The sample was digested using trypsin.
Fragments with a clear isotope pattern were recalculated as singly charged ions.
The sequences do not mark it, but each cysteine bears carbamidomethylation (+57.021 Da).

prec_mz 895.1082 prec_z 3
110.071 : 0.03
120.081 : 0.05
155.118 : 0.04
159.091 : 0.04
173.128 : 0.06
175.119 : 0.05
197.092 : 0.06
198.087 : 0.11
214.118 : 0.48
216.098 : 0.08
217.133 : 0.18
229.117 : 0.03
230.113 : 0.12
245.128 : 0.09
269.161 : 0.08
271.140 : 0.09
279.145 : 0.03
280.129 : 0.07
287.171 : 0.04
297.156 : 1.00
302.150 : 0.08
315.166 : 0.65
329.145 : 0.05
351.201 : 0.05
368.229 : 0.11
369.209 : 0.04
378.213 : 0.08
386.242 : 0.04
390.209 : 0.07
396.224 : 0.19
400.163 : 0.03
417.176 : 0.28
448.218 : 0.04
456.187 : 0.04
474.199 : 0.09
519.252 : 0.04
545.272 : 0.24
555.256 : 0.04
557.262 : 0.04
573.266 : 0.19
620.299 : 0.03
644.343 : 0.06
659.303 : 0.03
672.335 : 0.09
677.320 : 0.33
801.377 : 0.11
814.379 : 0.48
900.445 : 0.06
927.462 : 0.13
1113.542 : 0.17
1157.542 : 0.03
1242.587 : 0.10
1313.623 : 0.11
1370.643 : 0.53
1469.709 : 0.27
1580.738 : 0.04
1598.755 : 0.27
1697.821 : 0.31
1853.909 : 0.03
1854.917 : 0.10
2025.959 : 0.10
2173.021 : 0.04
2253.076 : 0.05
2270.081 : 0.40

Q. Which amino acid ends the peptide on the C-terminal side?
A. R, arginine.

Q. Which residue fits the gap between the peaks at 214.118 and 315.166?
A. They sit 101.048 apart, and that matches threonine (T) (residue mass 101.048).

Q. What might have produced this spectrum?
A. {"VNTVPFGDGVVEVGAEWIHGTEQSR": "99%"}

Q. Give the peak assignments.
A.
| m/z | ion |
|---|---|
| 110.07 | imm(H) |
| 120.08 | imm(F) |
| 159.09 | imm(W) |
| 175.12 | y1 |
| 197.09 | b2-NH3 |
| 198.09 | int. NT-H2O |
| 214.12 | b2 |
| 216.10 | int. NT |
| 217.13 | int. PF-CO |
| 229.12 | int. VE |
| 245.13 | int. PF |
| 287.17 | a3 |
| 297.16 | b3-H2O |
| 302.15 | int. PFG |
| 315.17 | b3 |
| 329.15 | int. GDGV |
| 390.21 | y3 |
| 396.22 | b4-H2O |
| 417.18 | int. PFGD |
| 474.20 | int. PFGDG |
| 519.25 | y4 |
| 573.27 | int. PFGDGV |
| 620.30 | y5 |
| 677.32 | y6 |
| 814.38 | y7 |
| 927.46 | y8 |
| 1113.54 | y9 |
| 1242.59 | y10 |
| 1313.62 | y11 |
| 1370.64 | y12 |
| 1469.71 | y13 |
| 1580.74 | y14-H2O |
| 1598.76 | y14 |
| 1697.82 | y15 |
| 1853.91 | y17 |
| 2025.96 | y19 |
| 2173.02 | y20 |
| 2270.08 | y21 |

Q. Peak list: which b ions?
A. b2 and b3.

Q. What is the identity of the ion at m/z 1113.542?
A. The signal at m/z 1113.542 is annotated y9: the last 9 residues (WIHGTEQSR), charge 1+.

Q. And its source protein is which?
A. SFRICE_004051 (SFRICE_004051, A0A2H1VHL2, Spodoptera frugiperda), residues 43 to 67 (other genes whose proteins hold it: 1).

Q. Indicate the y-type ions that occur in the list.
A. y1, y3, y4, y5, y6, y7, y8, y9, y10, y11, y12, y13, y14, y15, y17, y19, y20 and y21.